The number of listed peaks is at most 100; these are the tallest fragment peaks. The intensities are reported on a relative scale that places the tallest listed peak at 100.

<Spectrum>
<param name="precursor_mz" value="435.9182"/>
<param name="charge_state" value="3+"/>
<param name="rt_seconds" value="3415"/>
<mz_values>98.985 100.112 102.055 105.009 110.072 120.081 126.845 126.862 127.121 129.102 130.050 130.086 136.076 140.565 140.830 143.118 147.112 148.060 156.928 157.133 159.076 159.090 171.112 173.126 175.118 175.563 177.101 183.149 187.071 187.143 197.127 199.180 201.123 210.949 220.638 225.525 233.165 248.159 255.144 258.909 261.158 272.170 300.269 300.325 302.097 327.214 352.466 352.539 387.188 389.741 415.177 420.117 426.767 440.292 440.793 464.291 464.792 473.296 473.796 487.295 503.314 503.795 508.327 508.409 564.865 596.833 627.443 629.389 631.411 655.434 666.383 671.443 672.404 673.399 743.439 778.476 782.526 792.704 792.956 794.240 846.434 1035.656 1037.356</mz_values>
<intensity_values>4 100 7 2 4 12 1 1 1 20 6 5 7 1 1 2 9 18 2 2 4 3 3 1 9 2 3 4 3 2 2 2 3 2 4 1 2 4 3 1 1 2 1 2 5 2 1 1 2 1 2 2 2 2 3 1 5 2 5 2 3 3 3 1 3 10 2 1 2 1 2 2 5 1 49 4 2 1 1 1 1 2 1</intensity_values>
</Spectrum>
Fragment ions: y(1) +K (147.112) | y(2) +T (248.159) | y(5) +GVV (503.314) | y(6) +K (631.411) | y(7) +F (778.476) | y(7)²⁺ (389.741) | y(9)²⁺ +DI (503.795) | y(11)²⁺ +GE (596.833) | b(2) +LG (171.112) | b(4) +ED (415.177) | y(1)-H2O (129.102) | y(1)-NH3 (130.086) | a(2) (143.118) | immonium E (102.055) | immonium F (120.081)
Peptide: LGEDIFKGVVTK [good, 90%]
Modifications: none
Calculated monoisotopic mass: 1304.7340 Da
Mass error: -0.9 ppm
Explained intensity: 21%
Bonds covered: 9 of 11
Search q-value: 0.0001
Neutral mass: 1304.733 Da
Residues whose order the peaks leave open: G8-V10

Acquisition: Taxonomy: Homo sapiens. Protein cleavage by trypsin. Setup: Q Exactive HF-X, HCD.